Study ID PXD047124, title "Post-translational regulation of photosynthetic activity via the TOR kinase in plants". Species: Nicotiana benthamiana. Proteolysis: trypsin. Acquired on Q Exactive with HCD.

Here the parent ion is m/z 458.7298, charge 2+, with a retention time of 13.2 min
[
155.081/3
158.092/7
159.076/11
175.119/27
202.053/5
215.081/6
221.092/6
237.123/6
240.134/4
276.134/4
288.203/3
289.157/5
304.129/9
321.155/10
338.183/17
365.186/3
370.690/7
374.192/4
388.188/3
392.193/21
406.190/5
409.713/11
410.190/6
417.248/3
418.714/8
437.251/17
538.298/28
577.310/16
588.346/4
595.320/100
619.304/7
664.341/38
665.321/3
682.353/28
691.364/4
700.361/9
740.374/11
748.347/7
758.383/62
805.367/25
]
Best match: GTYGTVYR (prob. 99%)
PTMs: none | Formula: C41H61N11O13 | Calculated monoisotopic mass: 915.4450 Da | Precursor mass error: +0.0 ppm | Share of listed intensity explained: 60% | Bonds covered: 6 of 7 | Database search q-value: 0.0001 | Order not fixed by the main ion series: G1-T2
Peak identities: 158.092 (y1-NH3); 159.076 (b2); 175.119 (y1); 221.092 (int. YG); 289.157 (y5-H2O^2+); 304.129 (b3-H2O); 321.155 (y2-NH3); 338.183 (y2); 370.690 (y6-H2O^2+); 437.251 (y3); 538.298 (y4); 577.310 (y5-H2O); 595.320 (y5); 740.374 (y6-H2O); 758.383 (y6)